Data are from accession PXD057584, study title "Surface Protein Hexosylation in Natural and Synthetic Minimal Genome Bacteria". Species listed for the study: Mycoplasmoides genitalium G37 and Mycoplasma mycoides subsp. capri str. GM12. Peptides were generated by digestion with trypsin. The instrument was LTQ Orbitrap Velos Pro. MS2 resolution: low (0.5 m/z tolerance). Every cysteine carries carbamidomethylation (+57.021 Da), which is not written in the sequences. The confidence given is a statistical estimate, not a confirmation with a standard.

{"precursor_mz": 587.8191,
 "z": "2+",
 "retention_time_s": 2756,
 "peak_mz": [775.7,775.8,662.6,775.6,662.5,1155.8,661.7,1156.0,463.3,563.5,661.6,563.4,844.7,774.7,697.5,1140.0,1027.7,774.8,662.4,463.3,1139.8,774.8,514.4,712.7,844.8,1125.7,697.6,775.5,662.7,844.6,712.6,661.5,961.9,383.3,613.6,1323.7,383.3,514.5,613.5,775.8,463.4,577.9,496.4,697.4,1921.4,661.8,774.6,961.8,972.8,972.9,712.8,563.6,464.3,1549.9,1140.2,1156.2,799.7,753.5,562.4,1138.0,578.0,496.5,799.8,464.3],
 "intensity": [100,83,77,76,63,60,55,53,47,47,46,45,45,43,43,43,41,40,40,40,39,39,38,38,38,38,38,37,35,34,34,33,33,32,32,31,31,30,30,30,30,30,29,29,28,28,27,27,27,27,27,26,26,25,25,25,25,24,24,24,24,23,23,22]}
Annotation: y4 = 463.3, y5 +V = 562.4, y6 +V = 661.7, y7 +I = 774.7, b5 = 514.4, b6 +V = 613.6, b7 +V = 712.7, b8 +S = 799.7, b4-H2O = 383.3, b5-H2O = 496.4
Ranking:
  VDSVIVVSNDK (very likely, 85%)
  something else (long shot, 15%)
Modifications: none; Mass error: -0.4 ppm; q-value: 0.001; Protein: Cell division protein FtsZ (ftsZ, A0AAE2EJT1); Location: 155-165